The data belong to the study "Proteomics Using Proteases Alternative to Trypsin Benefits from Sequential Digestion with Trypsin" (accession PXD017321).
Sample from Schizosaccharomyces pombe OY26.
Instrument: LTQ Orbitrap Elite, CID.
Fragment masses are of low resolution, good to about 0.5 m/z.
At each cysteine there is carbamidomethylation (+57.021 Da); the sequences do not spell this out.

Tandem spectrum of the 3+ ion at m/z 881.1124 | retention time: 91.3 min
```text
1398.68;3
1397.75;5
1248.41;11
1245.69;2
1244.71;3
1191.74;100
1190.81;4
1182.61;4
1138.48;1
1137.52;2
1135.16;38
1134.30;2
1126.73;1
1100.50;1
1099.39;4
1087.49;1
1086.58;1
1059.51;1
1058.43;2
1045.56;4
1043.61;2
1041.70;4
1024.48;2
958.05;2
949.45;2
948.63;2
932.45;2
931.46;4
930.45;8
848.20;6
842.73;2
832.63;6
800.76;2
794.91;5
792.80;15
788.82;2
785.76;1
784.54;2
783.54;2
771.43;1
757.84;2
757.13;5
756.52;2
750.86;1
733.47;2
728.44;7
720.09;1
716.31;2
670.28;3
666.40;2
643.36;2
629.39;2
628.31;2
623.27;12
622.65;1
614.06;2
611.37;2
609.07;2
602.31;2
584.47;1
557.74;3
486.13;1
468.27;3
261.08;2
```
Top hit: KAPSMGAKSLCIPLEQPSGEDAIIE 0.90
Mods: only the fixed ones; Bonds covered: 5 of 24; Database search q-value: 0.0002; Stretches of unproven order: K1-A7, K8-I12, P13-E15, P17-D21, A22-E25
Matched peaks: b_12^2 623.27, b_7 643.36, b_15-H2O^2 783.54, b_15^2 792.80, y_9 930.45, y_9 isotope 931.46, y_10 1058.43, y_10 isotope 1059.51, b_21^2 1099.39, b_12 1244.71, b_12 isotope 1245.69, y_13 1397.75, y_13 isotope 1398.68